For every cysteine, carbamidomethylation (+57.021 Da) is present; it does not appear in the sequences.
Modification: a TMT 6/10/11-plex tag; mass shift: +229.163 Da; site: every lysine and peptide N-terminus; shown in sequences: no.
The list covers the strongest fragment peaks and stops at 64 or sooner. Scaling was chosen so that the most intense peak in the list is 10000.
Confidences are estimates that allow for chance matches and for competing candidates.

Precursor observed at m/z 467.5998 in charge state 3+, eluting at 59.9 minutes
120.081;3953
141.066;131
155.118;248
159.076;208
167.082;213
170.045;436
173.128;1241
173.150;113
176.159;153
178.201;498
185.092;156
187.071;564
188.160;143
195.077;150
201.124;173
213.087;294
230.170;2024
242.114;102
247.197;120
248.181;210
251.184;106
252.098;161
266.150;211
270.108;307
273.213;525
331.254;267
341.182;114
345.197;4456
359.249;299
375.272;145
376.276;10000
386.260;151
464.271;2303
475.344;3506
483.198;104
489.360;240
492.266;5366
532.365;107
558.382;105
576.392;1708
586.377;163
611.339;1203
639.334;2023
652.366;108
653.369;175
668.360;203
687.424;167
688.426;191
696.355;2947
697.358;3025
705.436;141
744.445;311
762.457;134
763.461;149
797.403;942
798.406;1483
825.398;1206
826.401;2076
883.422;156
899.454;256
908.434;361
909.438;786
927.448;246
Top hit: DFFGETVK (confidence 0.99)
PTMs: only the fixed ones
Elemental formula: C60[13C]8H103N11[15N]2O18
Calculated mass: 1399.7753 Da
Precursor mass error: +1.6 ppm
Matched intensity: 76%
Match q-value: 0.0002
Protein match: Glutathione S-transferase kappa 1 (Gstk1, Q9DCM2)
Order not fixed by the main ion series: none
Interpreted peaks:
376.276 → y1
492.266 → b2
345.197 → b1
120.081 → imm. F
475.344 → y2
696.355 → b4
464.271 → a2
230.170 → tag ion
639.334 → b3
576.392 → y3
173.128 → internal TV-CO
825.398 → b5
611.339 → a3
797.403 → a5
187.071 → internal GE
908.434 → b6-H2O
744.445 → y5-H2O
359.249 → y1-NH3
159.076 → internal GE-CO
668.360 → a4
201.124 → internal TV
687.424 → y4-H2O
705.436 → y4
762.457 → y5
558.382 → y3-H2O

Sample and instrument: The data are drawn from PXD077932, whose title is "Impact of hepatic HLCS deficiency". In terms of species, the sample is from Mus musculus. Conditions of this sample: run type: fraction series; material: liver; genotype: Hlcs floxed; time: 24 h fasted; tmt mix: eGFP-injected control and iCre-injected Hlcs liver knockout; fraction: 6. The peptides result from digestion with trypsin. MS/MS on Orbitrap Fusion Lumos, fragmentation by HCD.